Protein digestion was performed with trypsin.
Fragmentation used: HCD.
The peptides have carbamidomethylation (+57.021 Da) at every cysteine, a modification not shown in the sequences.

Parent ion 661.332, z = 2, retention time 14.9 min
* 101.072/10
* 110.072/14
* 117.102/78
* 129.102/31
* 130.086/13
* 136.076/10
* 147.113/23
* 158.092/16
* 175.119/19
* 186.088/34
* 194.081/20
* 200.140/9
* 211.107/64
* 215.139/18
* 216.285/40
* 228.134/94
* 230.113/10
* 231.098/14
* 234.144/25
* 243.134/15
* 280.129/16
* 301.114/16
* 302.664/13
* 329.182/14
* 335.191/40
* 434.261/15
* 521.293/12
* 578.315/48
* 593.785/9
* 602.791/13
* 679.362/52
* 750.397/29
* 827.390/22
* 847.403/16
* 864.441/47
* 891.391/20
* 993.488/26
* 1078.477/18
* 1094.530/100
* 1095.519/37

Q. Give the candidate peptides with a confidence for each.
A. VQTENATGSVTSK
Probability correct: 99%

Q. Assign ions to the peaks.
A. y11 (1094.530), b2 (228.134), b2-NH3 (211.107), y7 (679.362), y6 (578.315), y9 (864.441), y3 (335.191), int(NA) (186.088), y1-H2O (129.102), y8 (750.397), y10 (993.488), y2 (234.144), y1 (147.113), int(NA-CO) (158.092), y4 (434.261), int(TE) (231.098), b3 (329.182), y12-H2O^2 (602.791), y1-NH3 (130.086), y5 (521.293), Imm-Q (101.072), int(QT) (230.113), a2 (200.140)

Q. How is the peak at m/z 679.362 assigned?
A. That peak, m/z 679.362, is y7: the last 7 residues (TGSVTSK), charge 1+.

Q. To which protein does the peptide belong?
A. Protein pelota homolog (EmuJ_000878900, A0A068YG16), residues 47 to 59.

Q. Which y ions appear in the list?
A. y1, y2, y3, y4, y5, y6, y7, y8, y9, y10 and y11.